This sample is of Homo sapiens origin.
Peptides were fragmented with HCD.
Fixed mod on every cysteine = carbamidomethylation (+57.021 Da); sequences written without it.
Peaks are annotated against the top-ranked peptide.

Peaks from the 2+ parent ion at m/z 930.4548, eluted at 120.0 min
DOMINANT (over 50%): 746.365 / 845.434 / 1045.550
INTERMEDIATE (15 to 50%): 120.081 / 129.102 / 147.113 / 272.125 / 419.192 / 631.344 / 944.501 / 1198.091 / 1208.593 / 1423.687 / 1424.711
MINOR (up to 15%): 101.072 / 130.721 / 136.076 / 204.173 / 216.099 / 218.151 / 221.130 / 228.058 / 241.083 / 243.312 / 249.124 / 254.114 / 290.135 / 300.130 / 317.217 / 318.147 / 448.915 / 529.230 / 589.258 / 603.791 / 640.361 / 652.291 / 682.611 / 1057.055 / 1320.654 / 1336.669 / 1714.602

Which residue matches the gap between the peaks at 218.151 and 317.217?
The observed gap, 99.066, agrees with the residue mass of valine (V), 99.068.

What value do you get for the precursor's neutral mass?
1858.895 Da. Working: subtract the proton mass 1.00728 from the m/z, then multiply by 2.

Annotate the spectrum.
y1: 147.11
y2: 218.15
y3: 317.22
y6: 631.34
y7: 746.37
y8: 845.43
y9: 944.50
y10: 1045.55
y12: 1336.67
b3: 290.14
b6: 652.29
y1-H2O: 129.10
b3-H2O: 272.13
b4-H2O: 419.19
SQ internal: 216.10
TF-CO internal: 221.13
TF internal: 249.12
imm Q: 101.07
imm F: 120.08
imm Y: 136.08

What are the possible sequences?
  TSTFSQYTVVDENAVAK	firm

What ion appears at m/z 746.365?
The m/z 746.365 peak is y7, meaning the last 7 residues (DENAVAK), charge 1+.

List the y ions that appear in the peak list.
y1, y2, y3, y6, y7, y8, y9, y10 and y12.

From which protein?
All-trans-retinol dehydrogenase [NAD(+)] ADH1B (ADH1B, P00325), residues 144 to 160.

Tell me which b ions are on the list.
b3 and b6.